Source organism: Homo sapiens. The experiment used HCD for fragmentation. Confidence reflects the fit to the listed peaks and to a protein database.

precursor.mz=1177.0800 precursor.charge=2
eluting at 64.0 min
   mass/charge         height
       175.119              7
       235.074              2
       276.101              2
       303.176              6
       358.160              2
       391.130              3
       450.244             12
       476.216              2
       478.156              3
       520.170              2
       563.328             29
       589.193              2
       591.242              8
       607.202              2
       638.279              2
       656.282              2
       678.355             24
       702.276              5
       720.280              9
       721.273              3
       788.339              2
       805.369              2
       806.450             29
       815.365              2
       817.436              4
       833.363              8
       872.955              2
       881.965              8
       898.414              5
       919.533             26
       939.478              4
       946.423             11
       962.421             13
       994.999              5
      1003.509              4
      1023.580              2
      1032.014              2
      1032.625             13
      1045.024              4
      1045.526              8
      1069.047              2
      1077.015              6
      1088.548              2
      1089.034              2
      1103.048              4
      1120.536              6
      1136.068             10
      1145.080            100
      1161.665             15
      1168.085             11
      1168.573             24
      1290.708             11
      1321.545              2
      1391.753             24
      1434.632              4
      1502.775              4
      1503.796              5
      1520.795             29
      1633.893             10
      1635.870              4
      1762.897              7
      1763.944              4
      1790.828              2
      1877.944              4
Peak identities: 175.119 (y1 +R) | 303.176 (y2 +Q) | 450.244 (y3 +F) | 563.328 (y4 +I) | 678.355 (y5 +D) | 806.450 (y6 +K) | 919.533 (y7 +I) | 1032.625 (y8 +I) | 1161.665 (y9 +E) | 1290.708 (y10 +E) | 1391.753 (y11 +T) | 1520.795 (y12 +E) | 1633.893 (y13 +I) | 817.436 (y13++) | 1762.897 (y14 +E) | 881.965 (y14++) | 1877.944 (y15 +D) | 939.478 (y15++) | 1003.509 (y16++ +Q) | 1077.015 (y17++ +M(ox)) | 1120.536 (y18++ +S) | 476.216 (b4) | 591.242 (b5 +D) | 720.280 (b6 +E) | 833.363 (b7 +I) | 962.421 (b8 +E) | 1321.545 (b11 +TEE) | 1434.632 (b12 +I) | 1790.828 (b15 +IKD) | 1502.775 (y12-H2O) | 872.955 (y14-H2O++) | 994.999 (y16-NH3++) | 1045.024 (y17-CH4SO++) | 656.282 (b6-CH4SO) | 702.276 (b6-H2O) | 815.365 (b7-H2O) | 898.414 (b8-CH4SO) | 805.369 (a7) | 1145.080 (p-CH4SO++) | 1168.085 (p-H2O++) | 1168.573 (p-NH3++) | 235.074 (int(SM(ox))) | 276.101 (int(M(ox)Q)) | 358.160 (int(DEI)) | 391.130 (int(M(ox)QD)) | 478.156 (int(SM(ox)QD)) | 520.170 (int(M(ox)QDE)) | 1045.526 (y17-CH4SO++ 13C)
Plausible peptides:
  LSM(ox)QDEIETEEIIKDIFQR 0.99
Elemental formula: C101H165N25O37S; Intensity explained: 90%; Bond coverage: 18 of 18; Protein: 5-formyltetrahydrofolate cyclo-ligase (MTHFS, P49914); Measured neutral mass: 2352.145 Da; Order not fixed by the main ion series: none